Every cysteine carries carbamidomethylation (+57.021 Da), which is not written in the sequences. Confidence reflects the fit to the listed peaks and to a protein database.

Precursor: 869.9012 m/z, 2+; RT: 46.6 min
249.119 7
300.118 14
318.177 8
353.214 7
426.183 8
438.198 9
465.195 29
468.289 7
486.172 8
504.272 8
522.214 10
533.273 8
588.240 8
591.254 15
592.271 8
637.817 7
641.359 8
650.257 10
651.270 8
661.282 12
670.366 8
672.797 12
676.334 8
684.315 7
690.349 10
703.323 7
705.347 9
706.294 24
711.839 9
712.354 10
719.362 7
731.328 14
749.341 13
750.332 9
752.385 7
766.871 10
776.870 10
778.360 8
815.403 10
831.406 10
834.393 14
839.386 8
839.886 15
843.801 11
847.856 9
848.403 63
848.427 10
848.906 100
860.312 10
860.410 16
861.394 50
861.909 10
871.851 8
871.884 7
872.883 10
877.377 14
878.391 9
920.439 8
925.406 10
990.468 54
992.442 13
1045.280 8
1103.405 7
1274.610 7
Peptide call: STEFGQVLK(carb)DFCHK
Reliability: about even
Peak annotations:
m/z 706.294: y5
m/z 877.377: y6 +K(carb)
m/z 990.468: y7 +L
m/z 1274.610: y10 +GQV
m/z 637.817: y10²⁺
m/z 465.195: b4
m/z 522.214: b5 +G
m/z 749.341: b7 +QV
m/z 766.871: y12-H2O²⁺
m/z 300.118: b3-H2O
m/z 731.328: b7-H2O
m/z 861.394: p-NH3²⁺

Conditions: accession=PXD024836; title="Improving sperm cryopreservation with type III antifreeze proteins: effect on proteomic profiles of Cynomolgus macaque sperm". Sample conditions: organism: Macaca fascicularis; material: sperm. The peptides come from proteins digested with trypsin. Analysis was carried out on timsTOF Pro.